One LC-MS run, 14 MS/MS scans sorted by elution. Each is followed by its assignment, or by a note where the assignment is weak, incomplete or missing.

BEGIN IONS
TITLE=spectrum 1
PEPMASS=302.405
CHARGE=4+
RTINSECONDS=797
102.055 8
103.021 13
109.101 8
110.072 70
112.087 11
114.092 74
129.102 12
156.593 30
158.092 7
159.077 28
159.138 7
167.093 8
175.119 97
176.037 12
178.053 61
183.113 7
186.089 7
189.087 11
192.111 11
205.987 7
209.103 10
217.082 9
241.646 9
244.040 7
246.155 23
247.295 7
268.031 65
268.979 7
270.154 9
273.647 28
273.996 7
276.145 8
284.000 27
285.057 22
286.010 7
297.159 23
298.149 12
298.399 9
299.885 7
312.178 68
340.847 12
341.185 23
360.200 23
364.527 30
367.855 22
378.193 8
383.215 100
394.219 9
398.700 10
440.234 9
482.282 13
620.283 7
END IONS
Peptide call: DAHKSE(+57.02)VAHR (low, 40%); or (+57.02)-DAHKSEVAHR (very low, 15%); or DAH(+57.02)KSEVAHR (very low, 10%); or DAHK(+57.02)SEVAHR (very low, 5%)
The doubt is over which residue is modified.
Marked peaks under the best match:
ion	m/z
H immonium	110.072
R-NH3 immonium	112.087
y2 2+	156.593
y1-NH3	158.092
a2	159.077
y1	175.119
y3 2+	192.111
internal-AH	209.103
y4 2+	241.646
y9 4+	273.647
p-NH3 4+	298.149
p-NH3 4+ isotope	298.399
y2	312.178
y8 3+	340.847
y9 3+	364.527
y6 2+	378.193
y3	383.215
y4	482.282

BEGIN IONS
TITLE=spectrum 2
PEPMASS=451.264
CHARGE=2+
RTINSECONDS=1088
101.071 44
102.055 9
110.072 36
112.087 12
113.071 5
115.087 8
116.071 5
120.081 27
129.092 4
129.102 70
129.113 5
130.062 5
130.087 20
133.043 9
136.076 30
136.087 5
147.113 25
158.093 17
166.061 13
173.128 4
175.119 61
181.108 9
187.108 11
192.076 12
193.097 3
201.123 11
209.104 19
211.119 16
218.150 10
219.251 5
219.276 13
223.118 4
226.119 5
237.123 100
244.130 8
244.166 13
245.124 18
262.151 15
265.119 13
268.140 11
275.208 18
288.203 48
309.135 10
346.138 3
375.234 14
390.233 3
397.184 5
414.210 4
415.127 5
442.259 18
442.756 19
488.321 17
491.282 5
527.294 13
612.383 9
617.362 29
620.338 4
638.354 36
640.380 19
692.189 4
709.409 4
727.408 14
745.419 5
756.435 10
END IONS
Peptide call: (+57.02)-ARELISR (medium, 70%)
Marked peaks:
ion	m/z
a1	101.071
E immonium	102.055
R-NH3 immonium	112.087
R immonium	129.113
y1-NH3	158.093
y1	175.119
y2-NH3	245.124
y2	262.151
b2-NH3	268.140
y3	375.234
b3-NH3	397.184
b3	414.210
p-H2O 2+	442.259
p-H2O 2+ isotope	442.756
y4	488.321
b4	527.294
a5	612.383
y5	617.362
b5	640.380
b6	727.408
y6-NH3	756.435

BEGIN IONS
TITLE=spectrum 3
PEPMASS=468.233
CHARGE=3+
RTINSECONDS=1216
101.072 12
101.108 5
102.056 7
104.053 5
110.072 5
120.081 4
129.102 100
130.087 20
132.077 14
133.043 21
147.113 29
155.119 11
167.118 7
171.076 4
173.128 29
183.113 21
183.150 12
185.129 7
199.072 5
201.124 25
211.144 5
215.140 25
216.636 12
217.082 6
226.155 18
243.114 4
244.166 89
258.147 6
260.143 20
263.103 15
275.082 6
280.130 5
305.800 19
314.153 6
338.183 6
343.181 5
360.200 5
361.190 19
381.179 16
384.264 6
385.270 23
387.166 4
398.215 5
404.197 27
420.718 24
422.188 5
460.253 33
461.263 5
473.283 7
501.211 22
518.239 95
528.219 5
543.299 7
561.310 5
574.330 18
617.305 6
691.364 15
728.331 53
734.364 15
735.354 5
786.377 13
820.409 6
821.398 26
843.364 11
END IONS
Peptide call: KMTVTD(-18.01)QVNC(+57.02)PK (medium, 65%); or KMTVT(-18.01)DQVNC(+57.02)PK (very low, 25%)
The doubt is over which residue is modified.
Marked peaks under the best match:
ion	m/z
Q immonium	101.072
a1	101.108
M immonium	104.053
y1-H2O	129.102
y1-NH3	130.087
C(cam) immonium	133.043
y1	147.113
internal-TD(-18.01)-CO	171.076
internal-TV-CO	173.128
internal-TV-H2O	183.113
internal-TD(-18.01)	199.072
internal-TV	201.124
y2-H2O	226.155
b2-NH3	243.114
y2	244.166
b2	260.143
internal-NC(+57.02)	275.082
b3-H2O	343.181
b3	361.190
y3-NH3	387.166
y3	404.197
y4-NH3	501.211
y4	518.239
b5-H2O	543.299
b5	561.310
y5	617.305
b7	786.377

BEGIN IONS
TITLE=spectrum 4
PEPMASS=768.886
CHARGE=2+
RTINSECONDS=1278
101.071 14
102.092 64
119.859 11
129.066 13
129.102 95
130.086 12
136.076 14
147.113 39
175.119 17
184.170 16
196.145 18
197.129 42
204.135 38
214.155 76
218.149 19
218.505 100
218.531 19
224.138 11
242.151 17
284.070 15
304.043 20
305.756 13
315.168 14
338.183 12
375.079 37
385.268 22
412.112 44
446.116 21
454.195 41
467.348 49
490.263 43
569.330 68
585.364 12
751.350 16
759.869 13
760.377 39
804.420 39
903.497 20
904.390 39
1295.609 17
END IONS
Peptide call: QINDYVEK(+57.02)GTQGK (low, 45%); or QINDYVE(+57.02)KGTQGK (very low, 25%)
The doubt is over which residue is modified.
Marked peaks under the best match:
ion	m/z
a1	101.071
y1-H2O	129.102
y1-NH3	130.086
Y immonium	136.076
y1	147.113
y2	204.135
a2	214.155
b2-H2O	224.138
b2	242.151
y3-NH3	315.168
b3-H2O	338.183
b4-NH3	454.195
y5	490.263
p-NH3 2+	760.377
y7	804.420
y8	903.497

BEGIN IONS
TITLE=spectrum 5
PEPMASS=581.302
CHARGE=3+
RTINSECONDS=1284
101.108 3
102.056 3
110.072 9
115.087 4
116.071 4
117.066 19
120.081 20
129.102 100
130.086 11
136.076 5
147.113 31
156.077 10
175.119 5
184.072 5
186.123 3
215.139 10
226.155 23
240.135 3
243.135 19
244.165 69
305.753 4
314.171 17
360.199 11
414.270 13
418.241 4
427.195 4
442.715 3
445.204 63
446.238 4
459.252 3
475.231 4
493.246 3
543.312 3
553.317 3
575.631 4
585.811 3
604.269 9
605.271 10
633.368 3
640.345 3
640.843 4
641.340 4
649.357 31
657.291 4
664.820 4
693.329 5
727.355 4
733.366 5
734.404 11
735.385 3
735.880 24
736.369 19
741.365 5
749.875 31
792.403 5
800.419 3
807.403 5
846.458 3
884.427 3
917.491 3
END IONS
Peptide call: (+57.02)-SGKDPDRFRPDGLPK (low, 55%); or SGKD(+57.02)PDRFRPDGLPK (very low, 15%); or SGK(+57.02)DPDRFRPDGLPK (very low, 5%)
The doubt is over which residue is modified.
Marked peaks under the best match:
ion	m/z
K immonium	101.108
a1	117.066
F immonium	120.081
y1-H2O	129.102
y1-NH3	130.086
y1	147.113
b2-H2O	184.072
internal-GK	186.123
y2-H2O	226.155
y2	244.165
y4	414.270
b4-H2O	427.195
b4	445.204
y9 2+	543.312
p-NH3 3+	575.631
y11-H2O 2+	640.345
y11-NH3 2+	640.843
y11-NH3 2+ isotope	641.340
y11 2+	649.357
b6	657.291
b11 2+	664.820
b12 2+	693.329
b13-NH3 2+	741.365
b13 2+	749.875

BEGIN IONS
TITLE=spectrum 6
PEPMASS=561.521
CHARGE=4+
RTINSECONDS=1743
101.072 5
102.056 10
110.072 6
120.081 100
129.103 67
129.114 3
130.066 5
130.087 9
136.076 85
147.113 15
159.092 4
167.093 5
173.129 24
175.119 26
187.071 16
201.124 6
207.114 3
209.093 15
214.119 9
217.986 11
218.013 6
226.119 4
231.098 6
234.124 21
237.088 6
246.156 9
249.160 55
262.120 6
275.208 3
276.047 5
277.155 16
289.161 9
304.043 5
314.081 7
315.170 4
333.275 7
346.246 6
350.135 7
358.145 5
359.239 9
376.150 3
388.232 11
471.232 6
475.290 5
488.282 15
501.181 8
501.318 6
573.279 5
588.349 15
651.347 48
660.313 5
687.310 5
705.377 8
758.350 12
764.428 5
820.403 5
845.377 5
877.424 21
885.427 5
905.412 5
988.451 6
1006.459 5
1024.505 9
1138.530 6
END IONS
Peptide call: LYH(+57.02)SEAFTVNFGDTEEAKK (medium, 65%); or (+57.02)-LYHSEAFTVNFGDTEEAKK (very low, 5%); or LYHSE(+57.02)AFTVNFGDTEEAKK (very low, 5%)
The doubt is over which residue is modified.
Marked peaks under the best match:
ion	m/z
E immonium	102.056
H immonium	110.072
F immonium	120.081
y1-H2O	129.103
y1-NH3	130.087
Y immonium	136.076
y1	147.113
internal-TV-CO	173.129
internal-TV	201.124
internal-VN	214.119
internal-TE	231.098
internal-NF-CO	234.124
a2	249.160
internal-NF	262.120
y2	275.208
b2	277.155
y3	346.246
b3	471.232
y4	475.290
b5	687.310
y6	705.377
b6	758.350
y7	820.403
y8	877.424
b7	905.412
b8-H2O	988.451
b8	1006.459
y9	1024.505
y10	1138.530

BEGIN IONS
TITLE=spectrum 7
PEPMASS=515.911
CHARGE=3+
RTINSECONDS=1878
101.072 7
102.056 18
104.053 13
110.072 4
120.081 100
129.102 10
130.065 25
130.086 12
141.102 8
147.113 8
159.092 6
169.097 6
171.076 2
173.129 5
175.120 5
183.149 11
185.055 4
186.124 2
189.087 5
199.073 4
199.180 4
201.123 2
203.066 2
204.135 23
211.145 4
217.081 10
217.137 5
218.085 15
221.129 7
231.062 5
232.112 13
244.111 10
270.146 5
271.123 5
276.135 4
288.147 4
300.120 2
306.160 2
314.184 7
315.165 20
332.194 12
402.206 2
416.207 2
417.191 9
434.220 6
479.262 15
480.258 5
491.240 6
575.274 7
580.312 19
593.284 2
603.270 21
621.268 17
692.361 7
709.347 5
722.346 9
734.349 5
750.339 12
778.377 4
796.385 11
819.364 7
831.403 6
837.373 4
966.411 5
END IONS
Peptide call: unidentified

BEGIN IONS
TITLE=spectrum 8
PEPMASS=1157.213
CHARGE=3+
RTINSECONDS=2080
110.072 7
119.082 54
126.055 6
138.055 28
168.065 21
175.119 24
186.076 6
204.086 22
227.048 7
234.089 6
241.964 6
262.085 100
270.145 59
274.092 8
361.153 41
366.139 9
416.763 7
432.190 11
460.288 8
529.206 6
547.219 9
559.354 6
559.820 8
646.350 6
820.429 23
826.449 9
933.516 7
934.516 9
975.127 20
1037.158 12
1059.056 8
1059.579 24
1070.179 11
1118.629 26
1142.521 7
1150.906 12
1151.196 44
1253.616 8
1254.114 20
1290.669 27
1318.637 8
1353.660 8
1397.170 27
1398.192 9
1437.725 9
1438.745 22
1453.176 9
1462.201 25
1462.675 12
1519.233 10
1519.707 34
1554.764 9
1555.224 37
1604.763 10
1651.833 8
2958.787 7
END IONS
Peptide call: TC(+57.02)VADESAENC(+57.02)DKSLHTLFGDK(+58.01)LC(+57.02)TVATLR (very low, 35%)
Marked peaks:
ion	m/z
H immonium	110.072
y1	175.119
a2	234.089
b2	262.085
b3	361.153
b4	432.190
y4	460.288
b5-H2O	529.206
b5	547.219
y5	559.354
y7	820.429
y8	933.516
y27 3+	1037.158
y18 2+	1059.579
y28 3+	1070.179
p-H2O 3+	1151.196
y21 2+	1254.114
y22 2+	1318.637
y12	1438.745
y25-H2O 2+	1453.176
y25 2+	1462.201
y26 2+	1519.707
y27 2+	1555.224
y28 2+	1604.763

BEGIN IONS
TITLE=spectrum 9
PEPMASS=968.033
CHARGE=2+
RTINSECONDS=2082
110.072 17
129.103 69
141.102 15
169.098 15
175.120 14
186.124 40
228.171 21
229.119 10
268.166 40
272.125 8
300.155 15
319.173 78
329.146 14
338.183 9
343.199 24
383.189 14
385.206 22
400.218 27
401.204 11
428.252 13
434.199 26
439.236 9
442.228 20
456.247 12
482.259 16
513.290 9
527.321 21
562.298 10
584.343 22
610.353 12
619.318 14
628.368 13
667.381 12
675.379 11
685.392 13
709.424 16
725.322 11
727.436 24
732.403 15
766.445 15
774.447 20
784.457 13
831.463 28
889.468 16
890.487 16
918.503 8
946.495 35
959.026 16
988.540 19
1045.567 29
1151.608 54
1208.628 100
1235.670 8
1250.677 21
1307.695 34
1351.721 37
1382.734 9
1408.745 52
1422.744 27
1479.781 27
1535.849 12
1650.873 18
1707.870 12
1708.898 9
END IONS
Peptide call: VKDLATVYVD(+57.02)VLKDSGR (very low, 20%); or (+57.02)-VKDLATVYVDVLKDSGR (very low, 15%); or VK(+57.02)DLATVYVDVLKDSGR (very low, 15%); or VKDLATVYVDVLK(+57.02)DSGR (very low, 10%)
The doubt is over which residue is modified.
Marked peaks under the best match:
ion	m/z
y1	175.120
b2	228.171
internal-DL	229.119
internal-VD(+57.02)	272.125
internal-DLA	300.155
y3	319.173
b3	343.199
internal-D(+57.02)VL	385.206
internal-DLAT	401.204
internal-KDLA	428.252
y4	434.199
b5	527.321
y5	562.298
b6-H2O	610.353
b6	628.368
y6	675.379
b7-H2O	709.424
b7	727.436
y7	774.447
y16 2+	918.503
y8	946.495
p-H2O 2+	959.026
y9	1045.567
y10	1208.628
y11	1307.695
y12	1408.745
y13	1479.781

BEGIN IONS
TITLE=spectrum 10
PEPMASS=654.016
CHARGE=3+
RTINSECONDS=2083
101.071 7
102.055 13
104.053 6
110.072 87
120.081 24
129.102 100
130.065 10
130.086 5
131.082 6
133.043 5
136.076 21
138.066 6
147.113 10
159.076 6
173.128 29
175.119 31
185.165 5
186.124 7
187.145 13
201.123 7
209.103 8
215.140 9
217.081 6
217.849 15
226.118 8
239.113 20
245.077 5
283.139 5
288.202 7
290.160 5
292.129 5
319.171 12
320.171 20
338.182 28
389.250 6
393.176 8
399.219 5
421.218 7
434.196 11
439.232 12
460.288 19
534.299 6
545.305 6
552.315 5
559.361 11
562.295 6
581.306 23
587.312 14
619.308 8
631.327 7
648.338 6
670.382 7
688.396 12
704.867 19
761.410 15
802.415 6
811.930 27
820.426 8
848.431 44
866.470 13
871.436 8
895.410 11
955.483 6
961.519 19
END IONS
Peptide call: SLHTLFGDKLC(+57.02)T(+27.99)VATLR (fairly high, 90%)
Marked peaks:
ion	m/z
H immonium	110.072
F immonium	120.081
C(cam) immonium	133.043
a2	173.128
y1	175.119
y3-H2O 2+	186.124
internal-TL-CO	187.145
b2	201.123
internal-TL	215.140
internal-HT	239.113
y2	288.202
b3-H2O	320.171
b3	338.182
y3	389.250
b4-H2O	421.218
b4	439.232
y4	460.288
b5-H2O	534.299
y9 2+	545.305
b5	552.315
y5	559.361
y15 3+	587.312
y11 2+	631.327
p-NH3 3+	648.338
y6-H2O	670.382
y6	688.396
y12 2+	704.867
y13 2+	761.410
y14 2+	811.930
y7	848.431
b8	871.436
y8	961.519

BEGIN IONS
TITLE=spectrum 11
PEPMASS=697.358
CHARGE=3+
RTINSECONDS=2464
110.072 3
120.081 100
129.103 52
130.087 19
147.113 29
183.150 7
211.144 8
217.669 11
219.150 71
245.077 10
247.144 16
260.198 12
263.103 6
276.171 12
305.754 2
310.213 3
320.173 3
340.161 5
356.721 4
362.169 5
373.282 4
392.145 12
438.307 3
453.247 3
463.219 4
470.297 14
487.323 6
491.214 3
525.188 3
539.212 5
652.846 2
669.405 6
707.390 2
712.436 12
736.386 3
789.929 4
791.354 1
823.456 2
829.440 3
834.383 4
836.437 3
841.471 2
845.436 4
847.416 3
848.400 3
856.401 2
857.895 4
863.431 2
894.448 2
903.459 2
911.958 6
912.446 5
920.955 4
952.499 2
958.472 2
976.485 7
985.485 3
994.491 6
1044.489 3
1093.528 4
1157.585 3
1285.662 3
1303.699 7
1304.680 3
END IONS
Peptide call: FVEDTC(+57.02)RLALVYC(+57.02)SLIK picked at isotope +3 (very low, 30%)
Marked peaks:
ion	m/z
F immonium	120.081
y1-H2O	129.103
y1-NH3	130.087
y1	147.113
a2	219.150
internal-ED	245.077
b2	247.144
y2	260.198
y3	373.282
a4	463.219
b4	491.214
b11 2+	652.846
y13-H2O 2+	789.929
b14 2+	857.895
y15-H2O 2+	911.958
y15-NH3 2+	912.446
y15 2+	920.955
b11	1304.680

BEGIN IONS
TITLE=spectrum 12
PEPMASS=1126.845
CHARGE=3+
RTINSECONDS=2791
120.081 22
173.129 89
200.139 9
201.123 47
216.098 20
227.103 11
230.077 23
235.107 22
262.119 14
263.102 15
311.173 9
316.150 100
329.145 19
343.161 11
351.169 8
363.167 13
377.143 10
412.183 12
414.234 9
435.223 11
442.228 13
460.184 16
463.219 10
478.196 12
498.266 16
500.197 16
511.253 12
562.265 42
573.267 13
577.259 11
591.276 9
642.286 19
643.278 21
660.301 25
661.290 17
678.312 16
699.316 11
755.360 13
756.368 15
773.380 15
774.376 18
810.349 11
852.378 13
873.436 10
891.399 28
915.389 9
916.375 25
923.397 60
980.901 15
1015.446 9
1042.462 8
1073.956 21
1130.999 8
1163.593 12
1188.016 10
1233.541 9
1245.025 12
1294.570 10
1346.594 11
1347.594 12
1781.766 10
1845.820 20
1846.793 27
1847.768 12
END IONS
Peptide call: SLDFNTLVDNISVDPETGDLW(+31.99)VGC(+57.02)HPNGM(+15.99)K (fairly high, 85%)
Marked peaks:
ion	m/z
F immonium	120.081
a2	173.129
b2	201.123
internal-NT	216.098
internal-PE	227.103
internal-DN	230.077
internal-DF-CO	235.107
internal-FN	262.119
internal-DF	263.102
b3	316.150
internal-VDN	329.145
internal-DNI	343.161
y3	351.169
internal-FNT	363.167
internal-DFN	377.143
internal-NISV	414.234
a4	435.223
internal-LVDN	442.228
b4	463.219
internal-DFNT	478.196
y5-CH4SO	498.266
internal-PETGD	500.197
y5	562.265
b5	577.259
b6-H2O	660.301
b6-NH3	661.290
b6	678.312
y6	699.316
b7-H2O	773.380
b7-NH3	774.376
y14 2+	810.349
y8-CH4SO	852.378
b8-NH3	873.436
y16-CH4SO 2+	891.399
y8	916.375
y16 2+	923.397
y17 2+	980.901
y9	1015.446
y19 2+	1073.956
y22 2+	1245.025
y23 2+	1294.570
y11	1346.594
y11 isotope	1347.594

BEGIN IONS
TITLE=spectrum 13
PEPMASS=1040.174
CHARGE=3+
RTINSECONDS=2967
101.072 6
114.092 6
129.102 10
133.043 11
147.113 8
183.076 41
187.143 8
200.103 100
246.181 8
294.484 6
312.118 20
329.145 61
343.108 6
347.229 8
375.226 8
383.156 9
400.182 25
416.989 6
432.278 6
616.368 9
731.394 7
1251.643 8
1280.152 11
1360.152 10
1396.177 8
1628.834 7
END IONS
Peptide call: AQEAC(+57.02)GPLEM(+15.99)DSALSVVQN(+0.98)LEKDLQEVK (low, 55%); or AQEAC(+57.02)GPLEM(+15.99)DSALSVVQNLEKDLQEVK picked at isotope +1 (very low, 15%); or AQEAC(+57.02)GPLEM(+15.99)DSALSVVQ(+0.98)NLEKDLQEVK (very low, 15%)
Marked peaks under the best match:
ion	m/z
Q immonium	101.072
y1-H2O	129.102
C(cam) immonium	133.043
y1	147.113
b2-NH3	183.076
b2	200.103
y2	246.181
b3-NH3	312.118
b3	329.145
y3	375.226
b4-NH3	383.156
b4	400.182
y5	616.368
y6	731.394
y22 2+	1251.643
y23 2+	1280.152
y24 2+	1360.152

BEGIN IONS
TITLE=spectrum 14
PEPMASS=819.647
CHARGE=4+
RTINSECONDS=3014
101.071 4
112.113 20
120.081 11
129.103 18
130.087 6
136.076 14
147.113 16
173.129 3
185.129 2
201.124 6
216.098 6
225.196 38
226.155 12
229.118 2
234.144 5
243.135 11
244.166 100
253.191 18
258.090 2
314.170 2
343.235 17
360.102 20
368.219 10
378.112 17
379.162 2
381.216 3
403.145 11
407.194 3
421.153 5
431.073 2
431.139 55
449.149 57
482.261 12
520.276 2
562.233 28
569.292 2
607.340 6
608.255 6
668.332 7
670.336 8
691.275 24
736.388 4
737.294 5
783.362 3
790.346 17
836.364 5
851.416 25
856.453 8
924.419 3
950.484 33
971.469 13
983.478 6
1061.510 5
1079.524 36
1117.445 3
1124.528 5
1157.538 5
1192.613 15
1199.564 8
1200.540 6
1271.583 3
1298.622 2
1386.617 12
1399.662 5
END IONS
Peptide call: QAKEPC(+57.02)VE(-18.01)SLVSQYFQTVTDYGKDLMEK (very low, 15%); or QAKE(-18.01)PC(+57.02)VESLVSQYFQTVTDYGKDLMEK (very low, 10%); or QAKEPC(+57.02)VES(-18.01)LVSQYFQTVTDYGKDLMEK (very low, 5%); or QAKEPC(+57.02)VESLVS(-18.01)QYFQTVTDYGKDLMEK (very low, 5%)
The doubt is over which residue is modified.
Marked peaks under the best match:
ion	m/z
a1	101.071
F immonium	120.081
y1-H2O	129.103
y1-NH3	130.087
Y immonium	136.076
y1	147.113
b4 2+	229.118
y3	407.194
y4	520.276
b8	924.419
y8	983.478
b10	1124.528
y10	1199.564
y11	1298.622
y12	1399.662

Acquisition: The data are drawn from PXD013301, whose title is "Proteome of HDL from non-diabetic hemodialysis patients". Sample species: Homo sapiens. Sample details: material: HDL from plasma; clinical group: hemodialysis, non-diabetic. The peptides result from digestion with trypsin. Data were collected on Q Exactive.